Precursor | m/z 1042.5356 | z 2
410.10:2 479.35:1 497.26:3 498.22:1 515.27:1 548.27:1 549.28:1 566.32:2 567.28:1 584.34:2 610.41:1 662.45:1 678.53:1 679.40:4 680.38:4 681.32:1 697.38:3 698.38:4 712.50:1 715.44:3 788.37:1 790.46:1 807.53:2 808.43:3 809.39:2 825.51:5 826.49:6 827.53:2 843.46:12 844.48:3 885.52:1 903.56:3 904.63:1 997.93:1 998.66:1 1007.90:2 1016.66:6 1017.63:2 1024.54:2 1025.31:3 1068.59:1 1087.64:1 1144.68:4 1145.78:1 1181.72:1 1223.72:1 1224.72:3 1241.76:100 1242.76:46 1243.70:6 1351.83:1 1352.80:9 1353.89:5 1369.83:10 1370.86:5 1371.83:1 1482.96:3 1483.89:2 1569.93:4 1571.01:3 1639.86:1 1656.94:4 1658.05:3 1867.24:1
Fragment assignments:
y8 903.56
y9 +L 1016.66
y11 +GA 1144.68
y12 +P 1241.76
y13 +Q 1369.83
y14 +L 1482.96
y15 +S 1569.93
y16 +S 1656.94
b7 715.44
b8 +Q 843.46
b11 +PGA 1068.59
b12 +L 1181.72
y12-NH3 1224.72
y13-NH3 1352.80
b5-H2O 497.26
b7-H2O 697.38
b7-NH3 698.38
b8-H2O 825.51
b8-NH3 826.49
b5-H2O M+1 498.22
b8-NH3 M+1 827.53
b8 M+1 844.48
y8 M+1 904.63
y9 M+1 1017.63
y11 M+1 1145.78
y12 M+1 1242.76
y13-NH3 M+1 1353.89
y13 M+1 1370.86
y14 M+1 1483.89
y15 M+1 1571.01
y16 M+1 1658.05
Sequences that fit: {"ENALSSLQPGALDDVENLAK": 0.99}
Modifications: none
Molecular formula: C88H146N24O34
Theoretical neutral mass: 2083.0433 Da
Precursor error: +6.4 ppm
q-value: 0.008
Precursor neutral mass: 2083.057 Da
Order not shown by the fragments: E1-L4, G10-A11, D13-K20

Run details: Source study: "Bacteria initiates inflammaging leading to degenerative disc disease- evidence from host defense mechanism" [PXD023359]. This sample is of Homo sapiens origin. Recorded for this sample: clinical group: normal disc. Proteolysis was carried out with trypsin. These are CID spectra acquired on LTQ Orbitrap Velos. The fragment scans are low resolution (about ±0.5 m/z).